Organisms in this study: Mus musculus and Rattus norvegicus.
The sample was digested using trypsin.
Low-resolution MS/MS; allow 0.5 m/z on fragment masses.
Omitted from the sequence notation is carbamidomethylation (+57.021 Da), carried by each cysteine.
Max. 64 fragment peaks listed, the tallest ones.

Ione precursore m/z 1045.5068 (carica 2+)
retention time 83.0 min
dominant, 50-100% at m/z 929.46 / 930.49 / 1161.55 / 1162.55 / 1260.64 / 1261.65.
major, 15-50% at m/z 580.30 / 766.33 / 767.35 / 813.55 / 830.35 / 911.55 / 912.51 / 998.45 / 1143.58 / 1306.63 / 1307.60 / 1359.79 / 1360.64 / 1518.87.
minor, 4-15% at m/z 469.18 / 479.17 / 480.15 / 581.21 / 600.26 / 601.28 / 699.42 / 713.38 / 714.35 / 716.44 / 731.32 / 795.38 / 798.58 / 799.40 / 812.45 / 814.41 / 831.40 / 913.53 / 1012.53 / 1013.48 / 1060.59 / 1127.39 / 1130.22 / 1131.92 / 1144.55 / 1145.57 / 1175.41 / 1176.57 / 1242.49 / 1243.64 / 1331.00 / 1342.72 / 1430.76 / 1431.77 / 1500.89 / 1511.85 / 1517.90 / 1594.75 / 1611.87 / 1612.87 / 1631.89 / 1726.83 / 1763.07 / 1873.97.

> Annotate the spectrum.
  479.17 y4
  580.30 y5
  766.33 y6
  1161.55 y9
  1260.64 y10
  1359.79 y11
  1430.76 y12
  1517.90 y13
  731.32 b7
  830.35 b8
  1060.59 b10
  1611.87 b14
  1012.53 y8-H2O
  1013.48 y8-NH3
  1242.49 y10-H2O
  1243.64 y10-NH3
  1342.72 y11-NH3
  1612.87 y14-H2O
  713.38 b7-H2O
  812.45 b8-H2O
  911.55 b9-H2O
  1143.58 b11-H2O
  1306.63 b12-H2O
  1307.60 b12-NH3
  1594.75 b14-NH3
  929.46 y7 or b9
  581.21 y5 isotope
  767.35 y6 isotope
  831.40 b8 isotope

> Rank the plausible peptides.
NDVMLSAVVMTYWTNFAK
P(correct): 0.99

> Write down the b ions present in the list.
b7, b8, b10 and b14.